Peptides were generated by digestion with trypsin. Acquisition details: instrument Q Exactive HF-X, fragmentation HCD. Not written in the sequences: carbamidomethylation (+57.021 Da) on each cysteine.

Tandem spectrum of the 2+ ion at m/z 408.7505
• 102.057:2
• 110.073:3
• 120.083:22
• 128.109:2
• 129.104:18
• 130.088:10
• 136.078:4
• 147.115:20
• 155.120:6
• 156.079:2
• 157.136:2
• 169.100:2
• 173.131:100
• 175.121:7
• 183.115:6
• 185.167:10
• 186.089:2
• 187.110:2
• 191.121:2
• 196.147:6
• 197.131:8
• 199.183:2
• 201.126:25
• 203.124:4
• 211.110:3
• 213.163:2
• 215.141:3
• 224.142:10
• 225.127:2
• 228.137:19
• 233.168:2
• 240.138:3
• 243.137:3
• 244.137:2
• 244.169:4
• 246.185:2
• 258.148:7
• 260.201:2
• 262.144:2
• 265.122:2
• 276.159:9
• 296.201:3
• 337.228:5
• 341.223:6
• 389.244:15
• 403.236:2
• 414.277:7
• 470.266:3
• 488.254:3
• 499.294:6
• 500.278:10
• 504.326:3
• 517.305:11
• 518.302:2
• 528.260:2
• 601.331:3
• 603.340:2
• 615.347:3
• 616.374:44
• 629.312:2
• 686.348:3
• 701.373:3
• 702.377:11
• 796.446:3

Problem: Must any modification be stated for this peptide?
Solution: No, none.

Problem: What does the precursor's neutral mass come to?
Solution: 815.486 Da, found by subtracting 1.00728 from the m/z and multiplying the difference by 2.

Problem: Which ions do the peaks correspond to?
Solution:
102.057,immonium E
129.104,y(1)-H2O
130.088,y(1)-NH3
147.115,y(1)
173.131,a(2)
183.115,b(2)-H2O
185.167,internal LV-CO
201.126,b(2)
213.163,internal LV
215.141,internal IE-CO
225.127,internal IE-H2O
228.137,internal VQ
243.137,internal IE
258.148,y(2)-H2O
276.159,y(2)
341.223,internal LVQ
389.244,y(3)
470.266,internal VQIE
499.294,y(4)-H2O
500.278,y(4)-NH3
517.305,y(4)
616.374,y(5)

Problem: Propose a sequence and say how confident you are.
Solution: SLVQIEK
Assignment confidence: 0.99
Competing matches: none

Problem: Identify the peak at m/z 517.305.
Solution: m/z 517.305 is assigned as y(4), that is, the last 4 residues (QIEK), charge 1+.